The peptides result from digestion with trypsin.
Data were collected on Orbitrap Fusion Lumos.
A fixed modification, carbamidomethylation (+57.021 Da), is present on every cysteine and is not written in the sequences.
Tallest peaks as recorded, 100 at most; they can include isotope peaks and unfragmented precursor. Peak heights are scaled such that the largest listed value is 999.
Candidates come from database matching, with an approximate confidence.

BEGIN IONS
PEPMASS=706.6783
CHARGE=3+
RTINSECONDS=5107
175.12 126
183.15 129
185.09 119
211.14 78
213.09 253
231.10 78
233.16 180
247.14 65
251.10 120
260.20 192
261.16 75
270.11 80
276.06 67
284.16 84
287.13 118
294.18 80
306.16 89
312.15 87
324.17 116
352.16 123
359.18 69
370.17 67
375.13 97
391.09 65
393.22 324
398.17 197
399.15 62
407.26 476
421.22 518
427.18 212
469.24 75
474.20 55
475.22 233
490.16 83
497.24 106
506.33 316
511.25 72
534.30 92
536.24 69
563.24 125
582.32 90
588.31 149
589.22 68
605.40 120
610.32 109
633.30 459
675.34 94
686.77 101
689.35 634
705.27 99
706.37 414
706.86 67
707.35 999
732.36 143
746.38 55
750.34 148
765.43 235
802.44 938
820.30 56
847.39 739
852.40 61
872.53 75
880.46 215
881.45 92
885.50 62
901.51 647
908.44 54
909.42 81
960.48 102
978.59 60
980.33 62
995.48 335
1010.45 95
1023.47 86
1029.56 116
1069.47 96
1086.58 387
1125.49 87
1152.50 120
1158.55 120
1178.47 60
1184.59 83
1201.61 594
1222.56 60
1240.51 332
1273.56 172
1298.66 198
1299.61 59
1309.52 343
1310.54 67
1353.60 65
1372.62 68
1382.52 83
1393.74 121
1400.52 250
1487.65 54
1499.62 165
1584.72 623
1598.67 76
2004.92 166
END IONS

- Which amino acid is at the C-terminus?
  Lysine, written K.

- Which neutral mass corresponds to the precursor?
  Result 2117.013 Da; calc: (m/z − 1.00728) × 3.

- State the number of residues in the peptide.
  18 residues long.

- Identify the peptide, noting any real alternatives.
  IPSVHPDVDYDDCVVFLK (confidence 0.99)

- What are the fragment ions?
  183.15: a2; 211.14: b2; 260.20: y2; 284.16: internal-PSV; 306.16: internal-SVH-H2O; 312.15: internal-PDV; 324.17: internal-SVH; 359.18: internal-CVV; 375.13: internal-DCV; 391.09: internal-DDC; 407.26: y3; 421.22: internal-PSVH; 427.18: internal-PDVD; 474.20: internal-DCVV; 490.16: internal-DDCV; 506.33: y4; 534.30: b5; 605.40: y5; 633.30: internal-PSVHPD; 705.27: internal-PDVDYD; 746.38: b7; 765.43: y6; 847.39: b15-H2O++; 852.40: y14-H2O++; 880.46: y7; 960.48: b9; 995.48: y8; 1158.55: y9; 1273.56: y10; 1353.60: b12; 1372.62: y11; 1487.65: y12; 1584.72: y13; 2004.92: y17

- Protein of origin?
  N-acyl-aliphatic-L-amino acid amidohydrolase (g.42648, A0A1B6FCZ8, Cuerna arida), residues 23 to 40.

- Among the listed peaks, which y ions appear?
  y2, y3, y4, y5, y6, y7, y8, y9, y10, y11, y12, y13 and y17.

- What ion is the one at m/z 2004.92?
  At m/z 2004.92 the ion is y17, which denotes the last 17 residues (PSVHPDVDYDDCVVFLK), charge 1+.